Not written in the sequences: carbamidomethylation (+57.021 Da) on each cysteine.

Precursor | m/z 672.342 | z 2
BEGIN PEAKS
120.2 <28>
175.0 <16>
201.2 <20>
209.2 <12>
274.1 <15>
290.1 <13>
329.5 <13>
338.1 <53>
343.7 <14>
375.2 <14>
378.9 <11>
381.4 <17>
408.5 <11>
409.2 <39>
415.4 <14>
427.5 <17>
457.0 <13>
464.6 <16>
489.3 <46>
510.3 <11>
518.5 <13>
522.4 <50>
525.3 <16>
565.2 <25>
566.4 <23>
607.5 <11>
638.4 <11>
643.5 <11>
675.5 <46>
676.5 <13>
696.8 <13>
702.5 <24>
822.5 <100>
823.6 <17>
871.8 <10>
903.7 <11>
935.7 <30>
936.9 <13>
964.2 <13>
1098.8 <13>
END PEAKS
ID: (-17.03)-QPEALFWNLSR [firm, 99%]
Formula: C63H90N16O17 | Calculated monoisotopic mass: 1342.6670 Da | Intensity explained: 56% | Neutral mass: 1342.669 Da
Ion assignments:
175.0 y1
375.2 y3
489.3 y4
675.5 y5
822.5 y6
935.7 y7
209.2 b2
338.1 b3
409.2 b4
522.4 b5
120.2 Imm-F
676.5 y5 iso1
823.6 y6 iso1
936.9 y7 iso1

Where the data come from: The material is from Methylorubrum extorquens PA1. Recorded for this sample: strain: PA1; material: bacterial cells. Proteins were digested with trypsin. Recorded with HCD fragmentation (instrument: Orbitrap Fusion). Fragment tolerance: 0.5 m/z.